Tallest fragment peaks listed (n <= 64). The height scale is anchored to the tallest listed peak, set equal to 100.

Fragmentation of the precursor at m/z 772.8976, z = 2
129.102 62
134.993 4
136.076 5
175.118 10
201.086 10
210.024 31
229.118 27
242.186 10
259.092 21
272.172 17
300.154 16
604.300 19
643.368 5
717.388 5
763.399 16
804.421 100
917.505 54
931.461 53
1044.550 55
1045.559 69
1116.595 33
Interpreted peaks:
y1 175.118
y6 604.300
y7 717.388
y8 804.421
y9 917.505
y10 1045.559
y11 1116.595
b2 229.118
b3 300.154
int AE 201.086
Top hit: LDAEAQISLAEASAR, 99%
Modifications: none | Precursor error: -2.3 ppm | Matched intensity: 55% | Cleavages seen: 9 of 14 | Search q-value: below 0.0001 | From protein: SPFH domain/Band 7 family protein (PP_4834, Q88DJ1) | Taxon: Pseudomonas putida | Measured neutral mass: 1543.781 Da | Order taken from the database: L1-D2, A10-A14

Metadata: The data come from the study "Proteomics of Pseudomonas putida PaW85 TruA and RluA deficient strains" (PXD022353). The analysed material came from Pseudomonas putida KT2440. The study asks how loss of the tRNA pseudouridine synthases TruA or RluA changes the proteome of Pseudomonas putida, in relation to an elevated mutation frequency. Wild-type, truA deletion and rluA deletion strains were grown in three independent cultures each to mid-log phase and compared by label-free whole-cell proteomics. Experimental condition: strain: PaW85 (KT2440 isogenic); material: whole cells; genotype: rluA deletion; medium: M9 glucose + casamino acids; time: mid-log phase. The proteins underwent trypsin digestion. Recorded on LTQ Orbitrap XL.